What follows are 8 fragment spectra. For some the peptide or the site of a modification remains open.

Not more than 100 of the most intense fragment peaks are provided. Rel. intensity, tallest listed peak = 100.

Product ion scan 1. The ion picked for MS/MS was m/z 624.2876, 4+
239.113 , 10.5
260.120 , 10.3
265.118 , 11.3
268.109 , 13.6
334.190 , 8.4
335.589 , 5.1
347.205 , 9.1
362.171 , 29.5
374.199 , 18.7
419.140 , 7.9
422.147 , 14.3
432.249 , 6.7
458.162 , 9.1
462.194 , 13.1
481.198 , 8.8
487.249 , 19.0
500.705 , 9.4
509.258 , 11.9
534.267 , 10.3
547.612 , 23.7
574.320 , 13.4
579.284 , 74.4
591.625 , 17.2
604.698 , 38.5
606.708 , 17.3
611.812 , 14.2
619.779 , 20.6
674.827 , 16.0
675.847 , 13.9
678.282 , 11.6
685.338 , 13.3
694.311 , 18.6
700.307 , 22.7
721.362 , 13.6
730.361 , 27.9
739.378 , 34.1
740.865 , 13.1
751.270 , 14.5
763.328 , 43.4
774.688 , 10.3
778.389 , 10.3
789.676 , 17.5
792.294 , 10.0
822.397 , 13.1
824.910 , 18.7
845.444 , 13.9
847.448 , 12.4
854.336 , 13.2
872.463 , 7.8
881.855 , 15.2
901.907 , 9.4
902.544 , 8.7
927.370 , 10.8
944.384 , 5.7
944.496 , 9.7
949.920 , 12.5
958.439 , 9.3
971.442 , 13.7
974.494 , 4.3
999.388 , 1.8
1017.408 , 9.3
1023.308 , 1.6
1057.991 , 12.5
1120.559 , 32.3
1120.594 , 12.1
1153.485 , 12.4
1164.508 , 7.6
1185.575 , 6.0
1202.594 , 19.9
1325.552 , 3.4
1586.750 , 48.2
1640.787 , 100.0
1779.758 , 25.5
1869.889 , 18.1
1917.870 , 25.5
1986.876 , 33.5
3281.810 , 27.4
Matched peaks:
mz,ion
721.362,y6
1120.594,y9 +KDR
374.199,y9^3
739.378,y12^2 +EEV
1640.787,y13 +Y
547.612,y13^3
958.439,y15^2 +N[Deamidated]C[Carbamidomethyl]
1986.876,y16 +A
1057.991,y17^2 +Q
579.284,b5
694.311,b6 +N[Deamidated]
854.336,b7 +C[Carbamidomethyl]
1017.408,b8 +Y
974.494,y8-18
730.361,y12-18^2
949.920,y15-17^2
999.388,b8-18
500.705,b8-17^2
239.113,a2
619.779,prec-18^4
Call: HELQAN[Deamidated]C[Carbamidomethyl]YEEVKDRC[Carbamidomethyl]TLAEK
Confidence: likely
Neutral mass: 2493.121 Da

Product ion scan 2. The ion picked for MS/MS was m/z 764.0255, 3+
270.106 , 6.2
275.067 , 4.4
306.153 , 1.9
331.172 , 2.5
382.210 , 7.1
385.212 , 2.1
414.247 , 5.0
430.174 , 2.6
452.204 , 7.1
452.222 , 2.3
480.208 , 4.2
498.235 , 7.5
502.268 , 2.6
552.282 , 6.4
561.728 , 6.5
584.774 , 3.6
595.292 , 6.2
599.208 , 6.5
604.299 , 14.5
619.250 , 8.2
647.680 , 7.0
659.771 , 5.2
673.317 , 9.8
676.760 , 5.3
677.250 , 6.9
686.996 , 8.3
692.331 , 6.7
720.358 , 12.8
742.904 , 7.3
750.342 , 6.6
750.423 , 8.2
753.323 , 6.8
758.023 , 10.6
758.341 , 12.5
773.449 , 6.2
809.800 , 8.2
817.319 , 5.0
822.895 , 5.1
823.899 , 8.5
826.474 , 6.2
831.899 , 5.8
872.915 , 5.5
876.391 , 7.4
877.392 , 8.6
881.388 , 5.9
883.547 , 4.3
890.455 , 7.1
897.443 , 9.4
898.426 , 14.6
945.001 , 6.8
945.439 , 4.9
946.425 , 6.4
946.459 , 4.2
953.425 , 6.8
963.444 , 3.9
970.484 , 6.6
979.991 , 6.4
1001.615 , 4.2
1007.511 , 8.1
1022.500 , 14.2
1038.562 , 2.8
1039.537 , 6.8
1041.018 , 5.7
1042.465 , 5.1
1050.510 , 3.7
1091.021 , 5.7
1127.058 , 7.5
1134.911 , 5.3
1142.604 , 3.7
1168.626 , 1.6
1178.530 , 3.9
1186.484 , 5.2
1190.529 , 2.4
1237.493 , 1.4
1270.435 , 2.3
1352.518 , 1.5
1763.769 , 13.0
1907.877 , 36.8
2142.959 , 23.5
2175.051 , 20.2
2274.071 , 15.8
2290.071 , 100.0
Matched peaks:
mz,ion
385.212,y3 +HTK
826.474,y7
1168.626,y11
831.899,y15^2
1907.877,y17 +NM
2175.051,y20 +GPL
270.106,b3 +DGP
822.895,y15-18^2
945.439,y17-18^2
1050.510,y19-18^2
480.208,b5-17
758.023,prec-18^3
758.341,prec-17^3
2290.071,prec
Call: DGPLNMILDDGGDLTNLIHTK with a calcium ion in place of two protons (+37.947 Da); the site is not settled
Confidence: possible
Neutral mass: 2289.055 Da

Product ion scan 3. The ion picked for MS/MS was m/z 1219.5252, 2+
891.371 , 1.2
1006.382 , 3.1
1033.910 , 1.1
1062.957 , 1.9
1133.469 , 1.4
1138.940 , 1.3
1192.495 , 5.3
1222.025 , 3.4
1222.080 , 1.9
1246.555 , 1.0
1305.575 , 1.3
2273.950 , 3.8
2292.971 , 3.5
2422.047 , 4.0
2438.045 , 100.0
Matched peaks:
mz,ion
891.371,y8
1006.382,y9 +D
1192.495,y11 +SV
1305.575,y12 +L
1133.469,b9
1246.555,b10 +L
2273.950,b20-18
2438.045,prec
Call: GQC[Carbamidomethyl]EKC[Carbamidomethyl]QEILSVDC[Carbamidomethyl]STNNPAQ
Confidence: possible
Neutral mass: 2437.036 Da

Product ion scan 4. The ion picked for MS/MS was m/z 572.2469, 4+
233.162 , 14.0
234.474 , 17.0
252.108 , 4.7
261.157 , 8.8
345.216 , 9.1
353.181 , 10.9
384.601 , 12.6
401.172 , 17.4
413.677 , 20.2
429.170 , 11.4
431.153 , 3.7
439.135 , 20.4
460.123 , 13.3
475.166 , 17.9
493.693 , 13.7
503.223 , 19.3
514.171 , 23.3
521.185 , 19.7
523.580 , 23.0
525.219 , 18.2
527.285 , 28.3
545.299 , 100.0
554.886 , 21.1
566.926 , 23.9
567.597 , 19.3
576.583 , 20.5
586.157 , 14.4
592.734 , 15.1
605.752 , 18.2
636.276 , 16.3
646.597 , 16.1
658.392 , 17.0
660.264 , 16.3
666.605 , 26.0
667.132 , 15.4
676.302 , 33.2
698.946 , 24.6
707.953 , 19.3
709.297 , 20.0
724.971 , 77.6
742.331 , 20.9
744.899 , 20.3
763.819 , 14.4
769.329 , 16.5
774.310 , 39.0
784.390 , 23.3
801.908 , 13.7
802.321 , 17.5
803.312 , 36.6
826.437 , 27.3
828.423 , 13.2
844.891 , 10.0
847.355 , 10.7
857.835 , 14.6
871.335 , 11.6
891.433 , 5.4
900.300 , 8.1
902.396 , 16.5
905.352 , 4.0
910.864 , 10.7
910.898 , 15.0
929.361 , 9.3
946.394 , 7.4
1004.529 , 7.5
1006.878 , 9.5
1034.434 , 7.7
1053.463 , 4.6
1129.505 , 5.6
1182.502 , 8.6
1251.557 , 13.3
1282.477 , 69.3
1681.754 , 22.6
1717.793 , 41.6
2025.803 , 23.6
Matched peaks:
mz,ion
545.299,y4
891.433,y7 +QSM
1004.529,y8 +L
2025.803,y17
724.971,y18^3 +F
261.157,b2 +IF
1129.505,b10
1282.477,b11 +D[Cation:Ca]
871.335,b15^2
527.285,y4-18
233.162,a2
252.108,internal HGG
Call: IFC[Carbamidomethyl]C[Carbamidomethyl]HGGLSPDLQSMEQIR plus a calcium ion in place of two protons (+37.947 Da), site not determined
Confidence: unlikely
Neutral mass: 2284.958 Da

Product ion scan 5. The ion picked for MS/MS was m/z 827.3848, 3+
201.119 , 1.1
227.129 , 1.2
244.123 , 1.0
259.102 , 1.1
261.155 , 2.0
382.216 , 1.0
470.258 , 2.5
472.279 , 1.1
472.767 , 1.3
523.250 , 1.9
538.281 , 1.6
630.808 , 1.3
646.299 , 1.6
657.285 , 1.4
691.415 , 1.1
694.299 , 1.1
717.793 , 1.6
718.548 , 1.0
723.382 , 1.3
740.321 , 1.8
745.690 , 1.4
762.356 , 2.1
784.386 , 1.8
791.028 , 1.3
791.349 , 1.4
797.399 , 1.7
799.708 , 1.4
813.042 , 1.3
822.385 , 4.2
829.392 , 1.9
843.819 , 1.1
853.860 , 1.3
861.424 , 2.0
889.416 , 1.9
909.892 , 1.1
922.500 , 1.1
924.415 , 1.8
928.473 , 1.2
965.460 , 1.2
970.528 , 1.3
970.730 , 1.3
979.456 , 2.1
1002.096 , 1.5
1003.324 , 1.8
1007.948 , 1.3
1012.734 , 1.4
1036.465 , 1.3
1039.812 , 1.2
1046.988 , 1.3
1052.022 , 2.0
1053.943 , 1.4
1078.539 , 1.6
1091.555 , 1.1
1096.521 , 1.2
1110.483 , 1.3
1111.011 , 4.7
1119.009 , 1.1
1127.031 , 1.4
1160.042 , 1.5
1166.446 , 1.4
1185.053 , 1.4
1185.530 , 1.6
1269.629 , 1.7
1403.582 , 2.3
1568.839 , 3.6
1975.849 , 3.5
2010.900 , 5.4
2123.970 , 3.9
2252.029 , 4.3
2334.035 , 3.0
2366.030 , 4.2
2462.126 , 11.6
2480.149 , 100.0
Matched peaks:
mz,ion
261.155,y2 +NK
523.250,y4 +FD
1568.839,y13
861.424,y14^2 +D[Cation:Ca]
2010.900,y16 +EC[Carbamidomethyl]
2123.970,y17 +L
2252.029,y18 +Q
470.258,b4
1403.582,b11
979.456,b16^2
1110.483,b18^2 +FD
2334.035,b19 +N
201.119,a2
2480.149,prec
Call: IDQLEC[Carbamidomethyl]DHQLIQEALIFDNK, carrying a calcium ion in place of two protons (+37.947 Da) at an undetermined site
Confidence: possible
Neutral mass: 2479.133 Da

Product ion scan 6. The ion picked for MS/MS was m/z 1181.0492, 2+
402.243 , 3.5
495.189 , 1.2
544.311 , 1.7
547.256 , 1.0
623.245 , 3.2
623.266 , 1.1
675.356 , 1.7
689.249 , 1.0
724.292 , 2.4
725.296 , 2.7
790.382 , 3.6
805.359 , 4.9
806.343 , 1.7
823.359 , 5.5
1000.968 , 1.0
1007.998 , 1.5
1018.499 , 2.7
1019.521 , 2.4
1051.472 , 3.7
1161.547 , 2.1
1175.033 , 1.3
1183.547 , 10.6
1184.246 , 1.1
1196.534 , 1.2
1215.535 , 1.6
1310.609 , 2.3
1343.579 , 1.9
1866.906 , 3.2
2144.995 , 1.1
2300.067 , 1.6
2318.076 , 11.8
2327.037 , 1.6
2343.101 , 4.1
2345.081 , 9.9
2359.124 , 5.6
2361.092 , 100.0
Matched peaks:
mz,ion
402.243,y3 +VQR
544.311,y5 +AA
675.356,y6 +M
790.382,y7 +D
1018.499,y9 +GK[Carbamyl]
1310.609,y11 +YE
2144.995,y18
495.189,b4
623.245,b5 +Q
724.292,b6 +T
823.359,b7 +V
1051.472,b9 +DL
1343.579,b11 +YE
Call: TDMFQTVDLYEGK[Carbamyl]DMAAVQR
Confidence: probable
Mods: carbamylation on K13 | Calculated monoisotopic mass: 2360.0777 Da | Taxon: Mus musculus | Neutral mass: 2360.084 Da

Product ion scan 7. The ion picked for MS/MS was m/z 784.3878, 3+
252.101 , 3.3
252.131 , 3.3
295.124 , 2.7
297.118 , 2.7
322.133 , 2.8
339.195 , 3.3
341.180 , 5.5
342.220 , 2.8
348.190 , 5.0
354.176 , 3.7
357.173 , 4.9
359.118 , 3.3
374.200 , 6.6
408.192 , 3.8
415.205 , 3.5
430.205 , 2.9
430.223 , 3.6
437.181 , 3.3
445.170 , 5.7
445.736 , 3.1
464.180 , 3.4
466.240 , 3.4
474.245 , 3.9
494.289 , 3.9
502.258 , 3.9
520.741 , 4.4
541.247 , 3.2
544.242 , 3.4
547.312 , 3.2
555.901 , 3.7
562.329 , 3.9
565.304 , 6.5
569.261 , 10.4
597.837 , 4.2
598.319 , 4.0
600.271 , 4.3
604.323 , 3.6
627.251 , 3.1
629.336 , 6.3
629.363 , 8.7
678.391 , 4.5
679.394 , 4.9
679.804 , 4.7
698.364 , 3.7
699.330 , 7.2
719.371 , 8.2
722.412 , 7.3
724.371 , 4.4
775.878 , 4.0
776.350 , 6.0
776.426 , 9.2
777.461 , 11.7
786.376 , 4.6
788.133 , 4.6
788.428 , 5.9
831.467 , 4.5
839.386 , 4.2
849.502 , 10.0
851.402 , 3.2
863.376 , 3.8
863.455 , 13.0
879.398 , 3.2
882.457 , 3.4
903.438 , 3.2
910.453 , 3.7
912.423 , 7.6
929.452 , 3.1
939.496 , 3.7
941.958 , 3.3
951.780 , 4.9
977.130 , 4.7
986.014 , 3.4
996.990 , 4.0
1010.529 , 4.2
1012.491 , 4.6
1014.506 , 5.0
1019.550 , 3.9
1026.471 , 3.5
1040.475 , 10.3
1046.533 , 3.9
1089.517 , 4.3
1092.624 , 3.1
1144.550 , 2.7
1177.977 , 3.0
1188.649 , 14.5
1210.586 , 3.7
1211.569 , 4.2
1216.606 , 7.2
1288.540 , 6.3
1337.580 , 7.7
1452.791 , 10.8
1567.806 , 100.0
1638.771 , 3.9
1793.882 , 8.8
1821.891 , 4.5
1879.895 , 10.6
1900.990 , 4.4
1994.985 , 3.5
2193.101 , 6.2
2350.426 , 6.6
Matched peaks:
mz,ion
629.363,y6
776.426,y7 +F
863.455,y8 +S
1010.529,y9 +F
2193.101,y19
912.423,b8
1040.475,b9 +Q
520.741,b9^2
1210.586,b11 +IG
341.180,y3-17
775.878,y14-18^2
Call: GTWSHITEQIGMFSFTGLNPK
Confidence: probable
Mods: none | Calculated monoisotopic mass: 2350.1416 Da | Taxon: Mus musculus | Neutral mass: 2350.142 Da

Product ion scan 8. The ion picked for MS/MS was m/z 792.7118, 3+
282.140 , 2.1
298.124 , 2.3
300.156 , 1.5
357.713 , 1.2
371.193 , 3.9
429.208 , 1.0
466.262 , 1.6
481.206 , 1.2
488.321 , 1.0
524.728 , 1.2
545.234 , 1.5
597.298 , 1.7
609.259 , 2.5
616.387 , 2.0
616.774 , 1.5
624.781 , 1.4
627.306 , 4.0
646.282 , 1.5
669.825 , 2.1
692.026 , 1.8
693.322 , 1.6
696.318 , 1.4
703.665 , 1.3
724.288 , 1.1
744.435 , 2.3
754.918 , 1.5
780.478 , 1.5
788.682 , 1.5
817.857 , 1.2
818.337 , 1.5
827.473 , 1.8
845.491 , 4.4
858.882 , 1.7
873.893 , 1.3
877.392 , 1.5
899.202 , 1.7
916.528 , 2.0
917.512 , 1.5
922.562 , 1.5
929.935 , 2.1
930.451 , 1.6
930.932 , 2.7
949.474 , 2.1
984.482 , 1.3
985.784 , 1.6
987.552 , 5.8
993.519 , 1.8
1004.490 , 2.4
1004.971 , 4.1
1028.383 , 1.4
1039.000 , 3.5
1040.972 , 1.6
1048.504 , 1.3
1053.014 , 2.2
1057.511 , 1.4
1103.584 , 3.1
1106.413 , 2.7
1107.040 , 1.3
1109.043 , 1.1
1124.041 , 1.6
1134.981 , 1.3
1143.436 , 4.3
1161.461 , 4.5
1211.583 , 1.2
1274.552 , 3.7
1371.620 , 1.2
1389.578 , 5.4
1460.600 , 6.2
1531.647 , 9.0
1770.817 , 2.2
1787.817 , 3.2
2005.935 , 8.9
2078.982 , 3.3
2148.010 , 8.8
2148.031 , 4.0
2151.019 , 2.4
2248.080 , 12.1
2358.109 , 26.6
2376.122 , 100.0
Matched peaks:
mz,ion
488.321,y4
616.387,y5 +Q
744.435,y6 +Q
845.491,y7 +T
916.528,y8 +A
987.552,y9 +A
1787.817,y16
929.935,y17^2 +A
2005.935,y18 +F
1039.000,y19^2 +A
2148.010,y20 +A
1124.041,y21^2 +V
300.156,b3 +EVA
371.193,b4 +A
1161.461,b11
1274.552,b12 +L
1389.578,b13 +D
1460.600,b14 +A
1531.647,b15 +A
827.473,y7-18
1770.817,y16-17
282.140,b3-18
1143.436,b11-18
2376.122,prec
429.208,internal ATQQ
Call: EVAAFAQFGSDLDAATQQLLSR and a potassium ion in place of a proton (+37.956 Da), position not fixed by the fragments
Confidence: probable
Taxon: Mus musculus | Neutral mass: 2375.114 Da

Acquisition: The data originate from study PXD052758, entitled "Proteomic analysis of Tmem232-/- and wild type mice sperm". The material is from Mus musculus. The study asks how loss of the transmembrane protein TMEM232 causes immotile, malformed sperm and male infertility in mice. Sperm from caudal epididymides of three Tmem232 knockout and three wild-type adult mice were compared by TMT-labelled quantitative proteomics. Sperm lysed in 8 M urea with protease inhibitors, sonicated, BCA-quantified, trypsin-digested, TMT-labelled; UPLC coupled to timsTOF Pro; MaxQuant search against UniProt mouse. Protein cleavage by trypsin. What were the spectra measured on? timsTOF Pro. Fragment peaks have been charge-reduced to 1+ wherever their charge could be determined.